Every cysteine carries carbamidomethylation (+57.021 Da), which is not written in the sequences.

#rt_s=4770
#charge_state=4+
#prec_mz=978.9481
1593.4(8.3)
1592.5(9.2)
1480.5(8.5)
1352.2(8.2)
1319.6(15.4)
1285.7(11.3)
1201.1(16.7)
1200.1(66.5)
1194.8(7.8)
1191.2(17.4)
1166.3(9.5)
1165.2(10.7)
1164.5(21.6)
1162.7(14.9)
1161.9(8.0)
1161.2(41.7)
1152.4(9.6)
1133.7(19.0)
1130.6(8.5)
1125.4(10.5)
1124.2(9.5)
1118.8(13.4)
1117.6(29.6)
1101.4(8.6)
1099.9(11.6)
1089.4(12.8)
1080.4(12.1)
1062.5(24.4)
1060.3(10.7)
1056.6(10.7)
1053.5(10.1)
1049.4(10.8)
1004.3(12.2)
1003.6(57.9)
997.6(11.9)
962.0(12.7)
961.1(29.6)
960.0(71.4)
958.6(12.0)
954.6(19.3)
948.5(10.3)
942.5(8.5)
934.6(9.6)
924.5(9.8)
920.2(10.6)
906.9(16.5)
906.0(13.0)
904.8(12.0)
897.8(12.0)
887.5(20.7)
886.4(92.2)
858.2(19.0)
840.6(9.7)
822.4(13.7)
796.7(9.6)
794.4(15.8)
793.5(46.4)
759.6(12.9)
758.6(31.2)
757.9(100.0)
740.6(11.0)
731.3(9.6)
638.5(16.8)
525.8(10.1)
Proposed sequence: DASSYLMMEHVSGALSDLSFGEAPAAPQPSMSSEERK
Match probability: 0.90
Mods: none | Molecular formula: C165H258N44O60S3 | Theoretical neutral mass: 3911.7652 Da | Bond coverage: 13 of 36 | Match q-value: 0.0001 | Precursor neutral mass: 3911.763 Da | Order not shown by the fragments: D1-M7, M8-A14, P24-A26, P27-Q28, P29-K37
Fragment assignments:
m/z 525.8: y9++
m/z 638.5: y11++
m/z 757.9: y14++
m/z 793.5: y15++
m/z 858.2: y16++
m/z 886.4: y17++
m/z 960.0: y18++
m/z 1003.6: y19++
m/z 1060.3: y20++
m/z 1117.6: y21++
m/z 1161.2: y22++
m/z 1049.4: y30+++
m/z 740.6: b14++
m/z 840.6: b16++
m/z 897.8: b17++
m/z 954.6: b18++
m/z 1099.9: b21++
m/z 1164.5: b22++
m/z 1200.1: b23++
m/z 1319.6: b26++
m/z 1062.5: b20-H2O++
m/z 1191.2: b23-H2O++

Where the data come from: For digestion, trypsin was used. The peptide ions were fragmented by CID. Expect fragment mass errors of up to 0.5 m/z.